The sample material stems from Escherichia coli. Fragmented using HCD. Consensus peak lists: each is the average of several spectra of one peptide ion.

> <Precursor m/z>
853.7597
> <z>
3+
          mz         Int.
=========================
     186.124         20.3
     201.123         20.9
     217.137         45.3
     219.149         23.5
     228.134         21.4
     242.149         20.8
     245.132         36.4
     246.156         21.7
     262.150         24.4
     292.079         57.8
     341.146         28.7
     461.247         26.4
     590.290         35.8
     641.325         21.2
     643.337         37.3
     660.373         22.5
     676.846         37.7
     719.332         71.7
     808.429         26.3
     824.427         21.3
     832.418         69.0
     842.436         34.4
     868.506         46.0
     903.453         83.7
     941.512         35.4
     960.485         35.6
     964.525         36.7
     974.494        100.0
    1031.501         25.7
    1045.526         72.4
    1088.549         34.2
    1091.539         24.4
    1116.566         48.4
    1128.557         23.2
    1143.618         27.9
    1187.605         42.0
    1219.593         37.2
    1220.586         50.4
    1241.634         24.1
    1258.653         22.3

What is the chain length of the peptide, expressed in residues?
25 residues long.

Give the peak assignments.
ion	m/z
b2+	201.123
internal VQ	228.134
y2+	262.150
y4+	461.247
y5+	590.290
y6+	719.332
b8-H2O+	824.427
y7+	832.418
b8+	842.436
y8+	903.453
b9+	941.512
y9+	974.494
y10+	1045.526
y11+	1116.566
y12+	1187.605
y13+	1258.653

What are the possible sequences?
* VTQQNASLVQE(ox)SAAAAAALEEQASR (confidence 99%)